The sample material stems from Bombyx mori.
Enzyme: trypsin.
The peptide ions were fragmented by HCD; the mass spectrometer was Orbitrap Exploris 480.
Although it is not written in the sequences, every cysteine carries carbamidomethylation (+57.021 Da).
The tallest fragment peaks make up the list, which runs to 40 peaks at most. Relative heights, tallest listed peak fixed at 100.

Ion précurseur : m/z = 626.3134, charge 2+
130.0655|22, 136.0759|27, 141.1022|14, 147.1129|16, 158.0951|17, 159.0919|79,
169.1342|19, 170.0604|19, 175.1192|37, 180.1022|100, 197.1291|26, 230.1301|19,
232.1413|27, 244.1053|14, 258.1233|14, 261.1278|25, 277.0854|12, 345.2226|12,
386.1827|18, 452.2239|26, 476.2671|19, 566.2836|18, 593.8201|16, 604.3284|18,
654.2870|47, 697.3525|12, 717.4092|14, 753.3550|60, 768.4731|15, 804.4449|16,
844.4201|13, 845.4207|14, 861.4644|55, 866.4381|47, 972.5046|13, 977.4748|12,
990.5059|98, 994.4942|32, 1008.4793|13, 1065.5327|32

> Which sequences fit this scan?
WAQLVSDNYR [firm, 99%]

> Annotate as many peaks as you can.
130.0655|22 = ?, 136.0759|27 = imm Y, 141.1022|14 = ?, 147.1129|16 = ?, 158.0951|17 = y1-17, 159.0919|79 = imm W,
169.1342|19 = ?, 170.0604|19 = ?, 175.1192|37 = y1, 180.1022|100 = ?, 197.1291|26 = ?, 230.1301|19 = a2,
232.1413|27 = ?, 244.1053|14 = ?, 258.1233|14 = b2, 261.1278|25 = ?, 277.0854|12 = ?, 345.2226|12 = ?,
386.1827|18 = b3, 452.2239|26 = y3, 476.2671|19 = ?, 566.2836|18 = ?, 593.8201|16 = ?, 604.3284|18 = ?,
654.2870|47 = y5, 697.3525|12 = ?, 717.4092|14 = ?, 753.3550|60 = y6, 768.4731|15 = ?, 804.4449|16 = ?,
844.4201|13 = ?, 845.4207|14 = ?, 861.4644|55 = ?, 866.4381|47 = y7, 972.5046|13 = ?, 977.4748|12 = y8-17,
990.5059|98 = ?, 994.4942|32 = y8, 1008.4793|13 = ?, 1065.5327|32 = y9
Probable co-eluting peptide: LM[+15.9949]EGSLQMIGR, charge 2, m/z 625.82; its peaks: y2 at 232.1413, b2 at 261.1278, y3 at 345.2226, y4 at 476.2671, y5 at 604.3284, y6 at 717.4092, y7 at 804.4449, y8 at 861.4644, y9 at 990.5059